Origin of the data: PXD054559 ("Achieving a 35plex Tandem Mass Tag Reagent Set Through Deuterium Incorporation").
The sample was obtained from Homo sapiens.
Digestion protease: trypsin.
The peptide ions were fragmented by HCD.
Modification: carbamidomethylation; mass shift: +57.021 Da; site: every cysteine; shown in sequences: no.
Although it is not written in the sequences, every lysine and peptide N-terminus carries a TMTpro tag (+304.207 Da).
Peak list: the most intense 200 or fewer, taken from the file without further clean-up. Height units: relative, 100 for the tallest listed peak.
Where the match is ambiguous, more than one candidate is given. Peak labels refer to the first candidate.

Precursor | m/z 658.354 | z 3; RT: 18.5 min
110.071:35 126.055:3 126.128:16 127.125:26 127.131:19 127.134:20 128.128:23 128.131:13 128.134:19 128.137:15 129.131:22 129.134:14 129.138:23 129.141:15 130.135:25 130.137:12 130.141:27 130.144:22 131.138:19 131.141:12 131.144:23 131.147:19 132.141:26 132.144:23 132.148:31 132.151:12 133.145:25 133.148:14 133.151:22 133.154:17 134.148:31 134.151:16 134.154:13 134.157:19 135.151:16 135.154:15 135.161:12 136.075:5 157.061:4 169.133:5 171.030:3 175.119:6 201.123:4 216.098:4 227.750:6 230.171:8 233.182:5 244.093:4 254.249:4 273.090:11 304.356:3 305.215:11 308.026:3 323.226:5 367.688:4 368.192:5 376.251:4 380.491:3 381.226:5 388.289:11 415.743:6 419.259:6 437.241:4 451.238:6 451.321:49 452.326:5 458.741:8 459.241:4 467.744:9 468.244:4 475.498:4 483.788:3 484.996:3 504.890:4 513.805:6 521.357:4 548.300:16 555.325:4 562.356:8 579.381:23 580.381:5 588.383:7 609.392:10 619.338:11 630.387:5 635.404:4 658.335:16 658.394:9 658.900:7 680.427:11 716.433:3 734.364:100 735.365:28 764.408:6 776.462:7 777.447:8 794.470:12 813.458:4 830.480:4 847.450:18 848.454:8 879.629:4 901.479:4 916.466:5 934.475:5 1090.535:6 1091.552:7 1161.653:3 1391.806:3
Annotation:
126.128,reporter
127.125,reporter
127.131,reporter
127.134,reporter
128.128,reporter
128.131,reporter
128.134,reporter
128.137,reporter
129.131,reporter
129.134,reporter
129.138,reporter
129.141,reporter
130.135,reporter
130.137,reporter
130.141,reporter
130.144,reporter
131.138,reporter
131.141,reporter
131.144,reporter
131.147,reporter
132.141,reporter
132.144,reporter
132.148,reporter
132.151,reporter
133.145,reporter
133.148,reporter
133.151,reporter
133.154,reporter
134.148,reporter
134.151,reporter
134.154,reporter
134.157,reporter
135.151,reporter
135.154,reporter
135.161,reporter
201.123,int. IS
216.098,int. NT
305.215,cleaved tag
419.259,b1
451.321,y1
452.326,y1 iso1
548.300,b2
562.356,y2-NH3
579.381,y2
580.381,y2 iso1
619.338,b3
680.427,y3
734.364,b4
735.365,b4 iso1
776.462,y4-H2O
777.447,y4-NH3
794.470,y4
847.450,b5
848.454,b5 iso1
916.466,b6-H2O
934.475,b6
1090.535,b8-H2O
Call: NEADISSSANTQK - 99%
Formula: C69[13C]14H139N19[15N]4O31
Bonds covered: 10 of 12
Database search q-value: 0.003
Organism: Homo sapiens
Residues whose order the peaks leave open: S7-A9